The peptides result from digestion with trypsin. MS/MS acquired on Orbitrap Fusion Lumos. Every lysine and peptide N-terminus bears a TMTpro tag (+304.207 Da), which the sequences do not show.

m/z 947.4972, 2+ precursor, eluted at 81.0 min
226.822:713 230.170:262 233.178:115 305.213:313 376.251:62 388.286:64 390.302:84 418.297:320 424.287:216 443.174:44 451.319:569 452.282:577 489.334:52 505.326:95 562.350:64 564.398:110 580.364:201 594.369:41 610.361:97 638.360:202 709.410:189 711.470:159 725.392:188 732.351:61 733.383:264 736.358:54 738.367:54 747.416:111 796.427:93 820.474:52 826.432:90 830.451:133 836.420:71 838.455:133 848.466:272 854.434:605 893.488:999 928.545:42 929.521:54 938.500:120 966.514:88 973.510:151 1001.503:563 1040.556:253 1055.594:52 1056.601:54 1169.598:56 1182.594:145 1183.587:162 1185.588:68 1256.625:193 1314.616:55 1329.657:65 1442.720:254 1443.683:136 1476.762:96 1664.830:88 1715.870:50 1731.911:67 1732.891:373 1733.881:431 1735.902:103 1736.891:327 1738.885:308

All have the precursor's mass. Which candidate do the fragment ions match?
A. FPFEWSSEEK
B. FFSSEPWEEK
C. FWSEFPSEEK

FWSEFPSEEK, listed as C.

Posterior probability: 99%
Peak assignments:
451.319,y(1)
580.364,y(2)
709.410,y(3)
893.488,y(5)
1040.556,y(6)
1169.598,y(7)
1256.625,y(8)
1442.720,y(9)
452.282,b(1)
638.360,b(2)
725.392,b(3)
854.434,b(4)
1001.503,b(5)
1185.588,b(7)
1443.683,b(9)
562.350,y(2)-H2O
836.420,b(4)-H2O
424.287,a(1)
610.361,a(2)
973.510,a(5)
443.174,internal PSEE
305.213,cleaved tag
Further peaks fit a co-eluting peptide: ISGFEQTDFLK (2+, m/z 947.03): b(2) 505.326, y(3) 711.470, b(5) 838.455, b(6) 966.514, b(8) 1182.594, b(9) 1329.657